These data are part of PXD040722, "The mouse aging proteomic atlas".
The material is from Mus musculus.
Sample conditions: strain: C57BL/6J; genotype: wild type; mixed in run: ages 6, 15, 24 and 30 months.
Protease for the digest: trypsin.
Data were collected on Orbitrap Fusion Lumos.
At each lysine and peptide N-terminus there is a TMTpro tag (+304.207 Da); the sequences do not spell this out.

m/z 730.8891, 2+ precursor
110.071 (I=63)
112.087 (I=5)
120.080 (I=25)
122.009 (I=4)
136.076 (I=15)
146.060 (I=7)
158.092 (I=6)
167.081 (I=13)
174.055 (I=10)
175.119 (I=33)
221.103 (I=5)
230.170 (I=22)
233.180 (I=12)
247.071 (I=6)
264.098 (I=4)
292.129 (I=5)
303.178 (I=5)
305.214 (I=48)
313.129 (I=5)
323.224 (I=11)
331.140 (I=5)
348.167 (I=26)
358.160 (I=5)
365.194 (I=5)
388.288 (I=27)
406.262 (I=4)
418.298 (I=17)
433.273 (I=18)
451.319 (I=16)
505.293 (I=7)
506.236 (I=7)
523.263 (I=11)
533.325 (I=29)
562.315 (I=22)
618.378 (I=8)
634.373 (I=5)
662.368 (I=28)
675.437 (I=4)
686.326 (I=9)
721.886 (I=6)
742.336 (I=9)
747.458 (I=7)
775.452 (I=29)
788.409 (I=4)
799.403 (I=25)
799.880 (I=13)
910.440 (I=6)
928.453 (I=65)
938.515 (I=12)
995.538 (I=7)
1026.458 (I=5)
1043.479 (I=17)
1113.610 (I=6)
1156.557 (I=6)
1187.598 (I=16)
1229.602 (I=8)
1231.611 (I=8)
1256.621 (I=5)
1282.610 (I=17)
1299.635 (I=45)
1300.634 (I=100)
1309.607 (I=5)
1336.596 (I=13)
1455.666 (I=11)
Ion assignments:
m/z 175.12: y1
m/z 365.19: y2
m/z 523.26: y4
m/z 686.33: y5
m/z 799.40: y6
m/z 928.45: y7
m/z 1043.48: y8
m/z 418.30: b1
m/z 533.33: b2
m/z 662.37: b3
m/z 775.45: b4
m/z 938.52: b5
m/z 995.54: b6
m/z 158.09: y1-NH3
m/z 348.17: y2-NH3
m/z 506.24: y4-NH3
m/z 910.44: y7-H2O
m/z 1026.46: y8-NH3
m/z 634.37: a3
m/z 747.46: a4
m/z 721.89: prec-H2O^2
m/z 358.16: int. DEL
m/z 112.09: R-NH3 immonium
m/z 136.08: Y immonium
m/z 305.21: tag ion
Shortlist:
- LDELYGTW(kyn)R: 0.90
Modifications: oxidation to kynurenine on W8
Intensity explained: 43%
Bond coverage: 8 of 8
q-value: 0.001
Protein match: Large ribosomal subunit protein uL4 (Rpl4, Q9D8E6)
Measured neutral mass: 1459.764 Da
Order not fixed by the main ion series: none